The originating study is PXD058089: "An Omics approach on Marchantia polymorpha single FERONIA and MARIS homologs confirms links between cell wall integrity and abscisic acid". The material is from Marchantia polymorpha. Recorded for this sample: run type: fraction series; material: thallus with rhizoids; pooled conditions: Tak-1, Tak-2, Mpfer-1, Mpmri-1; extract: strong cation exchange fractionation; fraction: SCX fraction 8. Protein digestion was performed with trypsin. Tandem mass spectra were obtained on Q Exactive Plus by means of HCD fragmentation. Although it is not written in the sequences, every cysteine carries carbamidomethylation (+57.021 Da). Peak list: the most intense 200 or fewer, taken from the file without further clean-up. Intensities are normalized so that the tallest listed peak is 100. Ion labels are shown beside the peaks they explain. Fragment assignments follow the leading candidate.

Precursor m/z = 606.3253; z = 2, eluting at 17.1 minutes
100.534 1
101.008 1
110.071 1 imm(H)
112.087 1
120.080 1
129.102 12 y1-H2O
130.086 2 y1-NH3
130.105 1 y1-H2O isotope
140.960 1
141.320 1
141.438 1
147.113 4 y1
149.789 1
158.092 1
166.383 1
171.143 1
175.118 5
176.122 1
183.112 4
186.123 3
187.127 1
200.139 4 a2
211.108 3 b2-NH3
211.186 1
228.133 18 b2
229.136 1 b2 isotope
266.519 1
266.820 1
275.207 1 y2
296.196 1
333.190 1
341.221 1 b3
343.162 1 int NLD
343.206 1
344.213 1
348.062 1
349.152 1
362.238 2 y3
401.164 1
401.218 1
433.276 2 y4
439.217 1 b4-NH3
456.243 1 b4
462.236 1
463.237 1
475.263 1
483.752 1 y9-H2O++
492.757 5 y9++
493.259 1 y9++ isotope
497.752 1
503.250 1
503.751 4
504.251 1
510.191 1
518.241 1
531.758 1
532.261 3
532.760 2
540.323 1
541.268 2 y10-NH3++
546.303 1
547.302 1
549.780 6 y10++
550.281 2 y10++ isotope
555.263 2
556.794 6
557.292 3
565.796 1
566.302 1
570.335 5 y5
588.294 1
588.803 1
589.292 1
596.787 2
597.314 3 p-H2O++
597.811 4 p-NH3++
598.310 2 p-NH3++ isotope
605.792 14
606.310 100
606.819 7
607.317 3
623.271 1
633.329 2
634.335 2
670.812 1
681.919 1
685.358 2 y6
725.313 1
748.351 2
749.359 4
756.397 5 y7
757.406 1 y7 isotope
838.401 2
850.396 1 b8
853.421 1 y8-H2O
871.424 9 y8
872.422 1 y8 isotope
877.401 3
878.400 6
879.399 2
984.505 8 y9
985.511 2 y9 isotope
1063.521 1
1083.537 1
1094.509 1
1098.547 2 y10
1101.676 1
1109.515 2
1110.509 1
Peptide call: LNLDADHASKK
Est. probability: 99%
PTMs: none; Formula: C51H86N16O18; Calculated monoisotopic mass: 1210.6306 Da; Mass error: +4.5 ppm; Intensity explained: 35%; Cleavages seen: 10 of 10; Precursor neutral mass: 1210.636 Da